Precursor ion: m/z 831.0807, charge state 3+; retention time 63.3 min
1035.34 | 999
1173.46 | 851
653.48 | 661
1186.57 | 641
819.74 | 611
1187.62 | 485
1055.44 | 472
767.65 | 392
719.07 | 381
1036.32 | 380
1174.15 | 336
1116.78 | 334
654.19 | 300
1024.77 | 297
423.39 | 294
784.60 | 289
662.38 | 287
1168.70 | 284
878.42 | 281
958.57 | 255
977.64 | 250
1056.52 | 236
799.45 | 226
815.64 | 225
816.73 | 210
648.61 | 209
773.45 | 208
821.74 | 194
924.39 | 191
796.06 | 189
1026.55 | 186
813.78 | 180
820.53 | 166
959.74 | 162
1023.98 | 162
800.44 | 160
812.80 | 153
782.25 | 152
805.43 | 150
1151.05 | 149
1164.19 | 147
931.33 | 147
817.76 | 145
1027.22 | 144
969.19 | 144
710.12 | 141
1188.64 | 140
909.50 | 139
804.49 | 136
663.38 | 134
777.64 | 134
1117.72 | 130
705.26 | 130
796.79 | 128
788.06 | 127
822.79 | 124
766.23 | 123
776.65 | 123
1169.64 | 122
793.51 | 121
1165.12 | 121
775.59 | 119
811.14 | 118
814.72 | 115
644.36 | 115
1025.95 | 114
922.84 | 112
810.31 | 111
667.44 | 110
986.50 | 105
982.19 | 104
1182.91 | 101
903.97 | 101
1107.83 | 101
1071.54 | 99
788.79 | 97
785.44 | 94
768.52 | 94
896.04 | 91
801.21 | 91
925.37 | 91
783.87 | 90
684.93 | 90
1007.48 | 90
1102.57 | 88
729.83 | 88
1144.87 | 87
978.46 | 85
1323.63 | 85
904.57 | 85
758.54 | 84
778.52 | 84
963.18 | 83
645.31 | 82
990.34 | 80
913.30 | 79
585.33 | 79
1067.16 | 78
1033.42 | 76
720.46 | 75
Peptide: MTIREPTELDHLMKEEDYLK
Certainty: confident, 99%
Elemental formula: C108H175N27O36S2; Calculated mass: 2490.2134 Da; Mass error: +2.7 ppm; Matched intensity: 41%; Measured neutral mass: 2490.220 Da; Order not fixed by the main ion series: M1-E5, P6-E8, L9-D10, K14-E15
Fragment ions: 423.39 [y(3)] | 653.48 [y(10)++] | 662.38 [b(11)++] | 667.44 [y(5)] | 719.07 [b(12)++] | 767.65 [y(12)++] | 784.60 [b(13)++] | 913.30 [b(15)++] | 931.33 [y(15)++] | 958.57 [b(8)] | 959.74 [b(8) iso1] | 977.64 [b(16)++] | 1035.34 [b(17)++] | 1055.44 [y(8)] | 1056.52 [y(8) iso1] | 1116.78 [b(18)++] | 1168.70 [y(9)] | 1169.64 [y(9) iso1] | 1173.46 [b(19)++] | 1186.57 [b(10)] | 1187.62 [b(10) iso1] | 1323.63 [b(11)]

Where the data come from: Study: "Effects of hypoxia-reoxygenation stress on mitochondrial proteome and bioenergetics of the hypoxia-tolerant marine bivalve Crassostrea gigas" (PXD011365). The sample was prepared from Magallana gigas. The study asks how hypoxia-reoxygenation stress changes mitochondrial function and the mitochondrial proteome and phosphoproteome of the hypoxia-tolerant Pacific oyster. Gill mitochondria from oysters exposed to normoxia (control), 24 h hypoxia, or hypoxia followed by 1 h reoxygenation were analysed. Total mitochondrial proteome (n=3 per condition) and phosphoprotein-enriched fractions (n=5 per condition) were measured. Recorded for this sample: material: gill mitochondria. Proteins were cut into peptides with trypsin. The technique used to fragment the peptides was CID. Fragment m/z values are accurate only to about 0.5.